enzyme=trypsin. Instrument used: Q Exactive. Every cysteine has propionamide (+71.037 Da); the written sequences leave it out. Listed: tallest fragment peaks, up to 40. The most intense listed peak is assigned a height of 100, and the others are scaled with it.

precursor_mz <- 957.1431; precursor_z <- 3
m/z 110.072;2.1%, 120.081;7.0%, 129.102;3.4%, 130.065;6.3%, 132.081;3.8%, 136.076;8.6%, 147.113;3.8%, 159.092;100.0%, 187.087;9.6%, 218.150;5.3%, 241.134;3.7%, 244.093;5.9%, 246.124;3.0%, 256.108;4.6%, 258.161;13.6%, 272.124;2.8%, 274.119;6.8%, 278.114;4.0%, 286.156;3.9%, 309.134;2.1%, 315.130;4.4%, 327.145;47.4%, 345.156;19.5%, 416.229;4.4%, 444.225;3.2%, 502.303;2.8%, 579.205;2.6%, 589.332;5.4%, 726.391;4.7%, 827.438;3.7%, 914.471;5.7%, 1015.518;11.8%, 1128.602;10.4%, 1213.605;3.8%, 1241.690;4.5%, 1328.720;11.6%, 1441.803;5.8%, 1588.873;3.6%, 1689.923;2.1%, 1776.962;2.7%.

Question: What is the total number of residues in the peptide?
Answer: It contains 27 residues.

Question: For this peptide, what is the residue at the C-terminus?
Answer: Lysine, symbol K.

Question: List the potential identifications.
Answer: ASWVGDYNEASTFLSLLTSTHSGNIAK
Est. probability: 0.99
Runners-up: nothing close

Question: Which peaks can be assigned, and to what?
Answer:
147.113,y1
218.150,y2
502.303,y5
589.332,y6
726.391,y7
827.438,y8
914.471,y9
1015.518,y10
1128.602,y11
1241.690,y12
1328.720,y13
1441.803,y14
1588.873,y15
1689.923,y16
1776.962,y17
1213.605,y23++
345.156,b3
444.225,b4
129.102,y1-H2O
327.145,b3-H2O
416.229,a4
244.093,int NE
246.124,int SW-CO
256.108,int SW-H2O
258.161,int WV-CO
272.124,int VGD
274.119,int SW
278.114,int YN
286.156,int WV
315.130,int NEA
110.072,Imm-H
120.081,Imm-F
136.076,Imm-Y
159.092,Imm-W

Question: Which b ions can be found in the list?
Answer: b3 and b4.

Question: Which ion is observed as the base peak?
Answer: The ion at m/z 159.092 is Imm-W, corresponding to the immonium ion of tryptophan.